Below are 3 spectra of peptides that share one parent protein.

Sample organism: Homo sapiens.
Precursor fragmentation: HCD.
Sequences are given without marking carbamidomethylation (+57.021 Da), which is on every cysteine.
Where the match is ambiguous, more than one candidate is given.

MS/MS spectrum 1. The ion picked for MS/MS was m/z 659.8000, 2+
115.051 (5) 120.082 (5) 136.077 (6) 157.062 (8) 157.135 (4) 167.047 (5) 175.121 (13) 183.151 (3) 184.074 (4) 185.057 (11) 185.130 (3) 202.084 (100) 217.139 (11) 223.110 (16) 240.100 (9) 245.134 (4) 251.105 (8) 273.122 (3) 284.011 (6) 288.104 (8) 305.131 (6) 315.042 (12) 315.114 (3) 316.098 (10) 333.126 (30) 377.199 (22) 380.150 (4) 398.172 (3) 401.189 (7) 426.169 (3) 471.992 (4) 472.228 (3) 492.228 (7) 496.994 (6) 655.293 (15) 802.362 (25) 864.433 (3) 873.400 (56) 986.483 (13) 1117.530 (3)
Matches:
- SNMIAFYDMAR [90%]
Peak assignments:
202.084: b2
873.400: y7
333.126: b3
802.362: y6
377.199: y3
655.293: y5
986.483: y8
175.121: y1
217.139: MI-CO internal
185.057: b2-NH3
316.098: b3-NH3
492.228: y4
136.077: immonium Y
305.131: a3
120.082: immonium F
245.134: MI internal
157.135: IA-CO internal
184.074: b2-H2O
1117.530: y9
315.114: b3-H2O
426.169: FYD internal
185.130: IA internal

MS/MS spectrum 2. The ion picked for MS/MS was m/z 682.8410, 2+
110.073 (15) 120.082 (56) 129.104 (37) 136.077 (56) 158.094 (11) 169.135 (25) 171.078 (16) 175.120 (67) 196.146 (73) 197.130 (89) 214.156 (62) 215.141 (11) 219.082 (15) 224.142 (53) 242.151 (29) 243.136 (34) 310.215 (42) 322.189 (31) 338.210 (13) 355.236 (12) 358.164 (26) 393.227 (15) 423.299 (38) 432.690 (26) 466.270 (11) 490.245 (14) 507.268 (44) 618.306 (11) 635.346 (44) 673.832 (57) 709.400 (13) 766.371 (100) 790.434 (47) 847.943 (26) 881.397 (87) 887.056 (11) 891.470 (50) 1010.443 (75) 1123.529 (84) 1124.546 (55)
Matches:
- QLLEDMQNAFR [99%]
Peak assignments:
766.371: y6
881.397: y7
1123.529: y9
1010.443: y8
175.120: y1
214.156: a2
673.832: p-H2O++
120.082: immonium F
224.142: b2-H2O
507.268: y4
243.136: LE internal
322.189: y2
242.151: b2
432.690: y7-NH3++
358.164: LED internal
393.227: y3
490.245: y4-NH3
338.210: b3-NH3
355.236: b3
158.094: y1-NH3
618.306: y5-NH3
215.141: LE-CO internal
466.270: b4-H2O

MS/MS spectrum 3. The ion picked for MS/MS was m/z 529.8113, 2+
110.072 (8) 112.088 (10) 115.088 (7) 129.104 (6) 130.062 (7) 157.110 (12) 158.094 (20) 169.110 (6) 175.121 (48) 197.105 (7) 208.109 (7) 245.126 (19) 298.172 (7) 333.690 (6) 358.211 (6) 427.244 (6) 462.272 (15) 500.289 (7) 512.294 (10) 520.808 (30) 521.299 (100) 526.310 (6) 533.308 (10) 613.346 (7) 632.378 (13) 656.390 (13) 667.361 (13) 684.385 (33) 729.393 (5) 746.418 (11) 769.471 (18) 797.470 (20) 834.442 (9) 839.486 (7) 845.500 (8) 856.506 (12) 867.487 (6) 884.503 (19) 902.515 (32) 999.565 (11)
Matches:
- RGVNVSALSR [99%]
Peak assignments:
521.299: p-NH3++
175.121: y1
684.385: b7
902.515: y9
520.808: p-H2O++
797.470: b8
158.094: y1-NH3
245.126: y2-NH3
884.503: b9
769.471: a8
656.390: a7
632.378: y6
667.361: b7-NH3
157.110: y1-H2O
856.506: a9
746.418: y7
112.088: immonium R-NH3
533.308: y5
298.172: b6-H2O++
197.105: b2-NH3
613.346: b6
427.244: b4
358.211: y3-NH3
333.690: b7-H2O++
526.310: b5
729.393: y7-NH3

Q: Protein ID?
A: V-type proton ATPase catalytic subunit A (ATP6V1A, P38606).

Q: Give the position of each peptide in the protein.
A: RGVNVSALSR (120-129), SNMIAFYDMAR (542-552), QLLEDMQNAFR (603-613).

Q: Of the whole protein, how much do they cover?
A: Covered residues: 32/617 (5%).